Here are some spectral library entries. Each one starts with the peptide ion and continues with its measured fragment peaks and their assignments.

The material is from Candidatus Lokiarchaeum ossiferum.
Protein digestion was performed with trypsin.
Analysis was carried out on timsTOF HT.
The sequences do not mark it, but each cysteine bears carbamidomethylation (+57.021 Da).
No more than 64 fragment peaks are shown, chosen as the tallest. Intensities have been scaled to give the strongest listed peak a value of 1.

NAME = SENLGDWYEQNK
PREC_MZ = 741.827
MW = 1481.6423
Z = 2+
185.165 / 0.09
285.083 / 0.12
285.152 / 0.09
331.123 / 0.50 b3
344.177 / 0.11
371.202 / 0.12 y3-H2O
383.154 / 0.16
386.171 / 0.12
387.182 / 0.11
400.183 / 0.17 int(NLGD)
416.216 / 0.16 a4
434.231 / 0.08
442.148 / 0.09
444.206 / 0.19 b4
456.191 / 0.11
466.194 / 0.10
484.203 / 0.16 b5-NH3
509.681 / 0.11
518.250 / 0.30 y4
556.279 / 0.09
559.786 / 0.09
571.221 / 0.09
577.803 / 0.09
599.235 / 0.17 b6-NH3
607.761 / 0.10
617.271 / 0.24
622.834 / 0.19
625.280 / 0.10 y10-NH3++
633.792 / 0.10 y10++
633.800 / 0.18
634.294 / 0.11 y10++ 13C
674.935 / 0.12
681.316 / 0.57 y5
698.302 / 0.09 y11++
706.731 / 0.10
710.812 / 0.12
726.696 / 0.10
733.311 / 0.19 p-NH3++
733.325 / 0.29
743.857 / 0.21
743.889 / 0.08
774.429 / 0.09
785.304 / 0.26 b7-NH3
787.327 / 0.11
802.347 / 0.10 b7
809.381 / 0.11
811.387 / 0.09
850.378 / 0.15 y6-NH3
867.396 / 0.11 y6
868.406 / 0.24
879.155 / 0.11
908.495 / 0.10
982.414 / 0.15
982.438 / 0.28 y7
1039.422 / 0.12
1039.449 / 1.00 y8
1039.477 / 0.08
1042.446 / 0.12
1060.576 / 0.12
1104.558 / 0.09
1152.542 / 0.20 y9
1266.578 / 0.11 y10
1267.593 / 0.14
1407.567 / 0.09
Match confidence: very strong, 99%

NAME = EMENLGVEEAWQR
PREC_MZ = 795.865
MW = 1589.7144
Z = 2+
244.093 / 0.14
390.143 / 0.12
416.741 / 0.17
417.205 / 0.20
421.196 / 0.13
459.150 / 0.17
463.775 / 0.22
489.264 / 0.20 y3
504.178 / 0.15 b4
545.233 / 0.16
549.185 / 0.12
553.273 / 0.13
589.271 / 0.15
593.230 / 0.18
596.304 / 0.15
599.248 / 0.14 b5-H2O
601.246 / 0.15
601.907 / 0.15
618.263 / 0.35
625.231 / 0.14
636.824 / 0.12
638.247 / 0.12
651.608 / 0.16
657.958 / 0.20
660.328 / 0.16
674.307 / 0.13
686.030 / 0.19
696.651 / 0.14
698.251 / 0.13
700.295 / 0.16
702.281 / 0.16
706.869 / 0.11
717.968 / 0.18
719.710 / 0.15
723.353 / 0.14
734.401 / 0.13
737.344 / 0.15
740.328 / 0.14
752.394 / 0.12
774.362 / 0.12
786.367 / 0.21
787.855 / 0.21
789.748 / 0.18
797.841 / 0.16
818.372 / 0.64 y6
818.390 / 0.19
828.367 / 0.23
887.459 / 0.12
890.960 / 0.16
917.437 / 0.13 y7
974.469 / 1.00 y8
978.869 / 0.14
986.937 / 0.18
1030.506 / 0.13
1034.550 / 0.14
1035.530 / 0.12
1038.443 / 0.21
1044.496 / 0.16
1059.495 / 0.15
1077.498 / 0.13
1186.504 / 0.12
1201.597 / 0.14 y10
1203.548 / 0.12
1472.620 / 0.13
Match confidence: very strong, 99%